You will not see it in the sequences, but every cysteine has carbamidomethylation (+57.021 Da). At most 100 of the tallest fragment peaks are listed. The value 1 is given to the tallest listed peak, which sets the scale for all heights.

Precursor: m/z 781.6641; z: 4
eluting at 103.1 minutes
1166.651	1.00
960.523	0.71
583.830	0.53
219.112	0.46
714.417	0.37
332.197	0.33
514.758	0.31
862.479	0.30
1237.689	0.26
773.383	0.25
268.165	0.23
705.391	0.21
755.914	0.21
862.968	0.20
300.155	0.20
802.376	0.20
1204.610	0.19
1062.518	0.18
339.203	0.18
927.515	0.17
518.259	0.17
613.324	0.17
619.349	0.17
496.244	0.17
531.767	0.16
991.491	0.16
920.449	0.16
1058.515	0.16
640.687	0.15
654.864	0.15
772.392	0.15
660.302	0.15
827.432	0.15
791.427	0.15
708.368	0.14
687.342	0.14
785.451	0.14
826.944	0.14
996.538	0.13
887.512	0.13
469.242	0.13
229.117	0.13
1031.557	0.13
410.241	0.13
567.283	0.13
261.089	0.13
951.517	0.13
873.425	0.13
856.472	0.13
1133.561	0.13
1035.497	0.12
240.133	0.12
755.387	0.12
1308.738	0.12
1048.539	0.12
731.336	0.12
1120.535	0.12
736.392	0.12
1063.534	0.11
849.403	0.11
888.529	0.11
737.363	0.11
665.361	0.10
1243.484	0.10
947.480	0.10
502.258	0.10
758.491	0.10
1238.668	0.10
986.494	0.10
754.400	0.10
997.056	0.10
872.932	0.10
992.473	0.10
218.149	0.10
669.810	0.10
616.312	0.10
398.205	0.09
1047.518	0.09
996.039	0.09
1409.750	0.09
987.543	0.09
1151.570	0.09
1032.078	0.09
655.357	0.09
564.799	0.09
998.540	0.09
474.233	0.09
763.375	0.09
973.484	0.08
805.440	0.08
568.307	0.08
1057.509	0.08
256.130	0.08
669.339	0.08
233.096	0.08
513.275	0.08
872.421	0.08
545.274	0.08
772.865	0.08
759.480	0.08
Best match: AFLADPSAFAAAAPVAAATTAAPAAAAAPAKAEAK 99%
Theoretical neutral mass: 3122.6400 Da; Mass error: -4.1 ppm; Backbone bonds with an ion: 22 of 34; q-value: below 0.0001; Observed mass: 3122.627 Da
Fragment annotation: y2 = 218.149, b2 = 219.112, AAP internal = 240.133, PSA internal = 256.130, APV internal = 268.165, LAD internal = 300.155, b3 = 332.197, AAPV internal = 339.203, PVAAA internal = 410.241, PSAFA internal = 474.233, b5 = 518.259, PSAFAA internal = 545.274, PAKAEA internal = 568.307, y13^2+ = 583.830, y14^2+ = 619.349, y22^3+ = 640.687, y15^2+ = 654.864, y16^2+ = 705.391, y7 = 714.417, y17^2+ = 755.914, b8 = 773.383, y8 = 785.451, y18^2+ = 791.427, y19^2+ = 826.944, y9 = 856.472, y20^2+ = 862.479, b9 = 920.449, y10 = 927.515, y22-H2O^2+ = 951.517, y22^2+ = 960.523, b10-H2O = 973.484, y23-NH3^2+ = 987.543, b10 = 991.491, y23^2+ = 996.039, y23^2+ isotope = 996.538, y24^2+ = 1031.557, b11 = 1062.518, b12 = 1133.561, y13 = 1166.651, b13 = 1204.610, y14 = 1237.689, y15 = 1308.738, y16 = 1409.750

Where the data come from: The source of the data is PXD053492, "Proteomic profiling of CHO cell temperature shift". Sample organism: Cricetulus griseus. The study asks how lowering culture temperature changes the proteome of a monoclonal antibody-producing CHO-K1 cell line. Shake-flask cultures were grown at 37 °C, and after 48 h some flasks were shifted to 31 °C while the others stayed at 37 °C. Cells were sampled for label-free LC-MS/MS proteomics. Sample conditions: strain: CHO-K1 (monoclonal antibody producing); material: cells; medium: SFM-II; treatment: temperature shift to 31 °C. For digestion, trypsin was used. Measured on Orbitrap Eclipse (HCD).